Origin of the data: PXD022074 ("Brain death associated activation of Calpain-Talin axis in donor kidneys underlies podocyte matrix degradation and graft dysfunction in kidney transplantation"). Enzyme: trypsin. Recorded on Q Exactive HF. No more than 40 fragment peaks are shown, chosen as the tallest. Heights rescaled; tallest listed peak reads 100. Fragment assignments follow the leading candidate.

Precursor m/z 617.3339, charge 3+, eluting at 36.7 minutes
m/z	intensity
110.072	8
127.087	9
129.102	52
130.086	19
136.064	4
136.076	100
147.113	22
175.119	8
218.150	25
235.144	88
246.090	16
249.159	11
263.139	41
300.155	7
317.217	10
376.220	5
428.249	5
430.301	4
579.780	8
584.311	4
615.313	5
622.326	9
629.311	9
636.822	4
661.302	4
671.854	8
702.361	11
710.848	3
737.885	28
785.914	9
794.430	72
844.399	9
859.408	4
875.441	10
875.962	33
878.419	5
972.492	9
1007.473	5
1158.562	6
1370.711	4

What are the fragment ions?
147.113 -> y1; 218.150 -> y2; 317.217 -> y3; 430.301 -> y4; 737.885 -> y13²⁺; 794.430 -> y14²⁺; 875.962 -> y15²⁺; 584.311 -> y15³⁺; 263.139 -> b2; 376.220 -> b3; 878.419 -> b7; 710.848 -> b12²⁺; 129.102 -> y1-H2O; 130.086 -> y1-NH3; 428.249 -> y8-H2O²⁺; 785.914 -> y14-NH3²⁺; 235.144 -> a2; 300.155 -> GEL internal; 136.076 -> immonium Y

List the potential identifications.
VYLAC[Carbamidomethyl]RDVEKGELVAK
Confidence in the match: very strong, 99%
Alternative assignments: -